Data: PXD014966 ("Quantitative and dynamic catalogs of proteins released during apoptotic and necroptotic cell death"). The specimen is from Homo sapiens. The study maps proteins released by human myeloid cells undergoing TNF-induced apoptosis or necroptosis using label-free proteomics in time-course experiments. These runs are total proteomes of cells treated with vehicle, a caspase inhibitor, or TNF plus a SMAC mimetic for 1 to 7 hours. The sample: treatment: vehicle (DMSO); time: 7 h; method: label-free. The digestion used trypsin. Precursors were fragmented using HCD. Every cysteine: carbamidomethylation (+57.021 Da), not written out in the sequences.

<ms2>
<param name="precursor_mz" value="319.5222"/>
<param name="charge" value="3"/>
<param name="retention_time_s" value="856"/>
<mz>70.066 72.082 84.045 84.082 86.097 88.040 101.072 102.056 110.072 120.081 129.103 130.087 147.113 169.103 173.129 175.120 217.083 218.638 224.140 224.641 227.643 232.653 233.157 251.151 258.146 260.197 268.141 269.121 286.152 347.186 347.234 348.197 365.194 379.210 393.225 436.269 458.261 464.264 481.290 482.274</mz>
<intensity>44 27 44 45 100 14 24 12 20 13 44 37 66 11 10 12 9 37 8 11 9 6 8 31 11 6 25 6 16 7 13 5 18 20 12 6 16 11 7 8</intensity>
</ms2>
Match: ERPVQSLK
Reliability: 0.99
Formula: C41H73N13O13; Bond coverage: 5 of 7; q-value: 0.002; Protein match: Periphilin-1 (PPHLN1, Q8NEY8); Species: Homo sapiens; Observed mass: 955.545 Da
Ion assignments: 147.113 y1 | 260.197 y2 | 347.234 y3 | 286.152 b2 | 482.274 b4 | 129.103 y1-H2O | 130.087 y1-NH3 | 458.261 y4-NH3 | 268.141 b2-H2O | 365.194 b3-H2O | 464.264 b4-H2O | 102.056 a1 | 481.290 int. RPVQ | 70.066 imm P | 72.082 imm V | 84.045 imm E-H2O | 84.082 imm K-NH3 | 86.097 imm L/I | 101.072 imm Q